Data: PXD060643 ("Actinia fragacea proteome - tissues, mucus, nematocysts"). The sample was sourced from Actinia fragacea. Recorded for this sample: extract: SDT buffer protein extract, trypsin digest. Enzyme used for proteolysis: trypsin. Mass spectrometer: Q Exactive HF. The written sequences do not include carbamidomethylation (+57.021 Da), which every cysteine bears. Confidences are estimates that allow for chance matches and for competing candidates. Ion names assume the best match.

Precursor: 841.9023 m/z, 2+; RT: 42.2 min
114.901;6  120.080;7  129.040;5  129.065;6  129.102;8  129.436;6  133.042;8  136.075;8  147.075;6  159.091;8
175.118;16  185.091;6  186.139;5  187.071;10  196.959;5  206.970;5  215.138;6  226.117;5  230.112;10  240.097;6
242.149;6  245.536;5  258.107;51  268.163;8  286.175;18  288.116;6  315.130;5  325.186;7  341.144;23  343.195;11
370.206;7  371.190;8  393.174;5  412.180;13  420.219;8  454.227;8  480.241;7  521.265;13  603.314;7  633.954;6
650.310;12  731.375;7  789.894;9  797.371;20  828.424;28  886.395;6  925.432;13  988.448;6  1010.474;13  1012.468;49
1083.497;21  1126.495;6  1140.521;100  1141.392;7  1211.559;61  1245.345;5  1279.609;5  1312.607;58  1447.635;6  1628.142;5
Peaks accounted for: y1 at 175.118, y4 at 420.219, y5 at 521.265, y6 at 650.310, y7 at 797.371, y8 at 925.432, y9 at 1012.468, y10 at 1083.497, y11 at 1140.521, y12 at 1211.559, y13 at 1312.607, b2 at 187.071, b3 at 258.107, b4 at 371.190, b3-H2O at 240.097, b5-H2O at 454.227, a3 at 230.112, a4 at 343.195, AG internal at 129.065, LT internal at 215.138, ALT-H2O internal at 268.163, ALT internal at 286.175, imm(F) at 120.080
Leading candidate: ADALTAGASQFETSASR - almost certain
Modified residues: none
Elemental formula: C69H111N21O28
Precursor mass error: -0.4 ppm
Backbone bonds with an ion: 13 of 16
From protein: Vesicle-associated membrane protein 3-like (LOC116304659, A0A6P8ITE9)
Protein positions: 41-57
Observed mass: 1681.790 Da
Order not fixed by the main ion series: A1-D2, S14-S16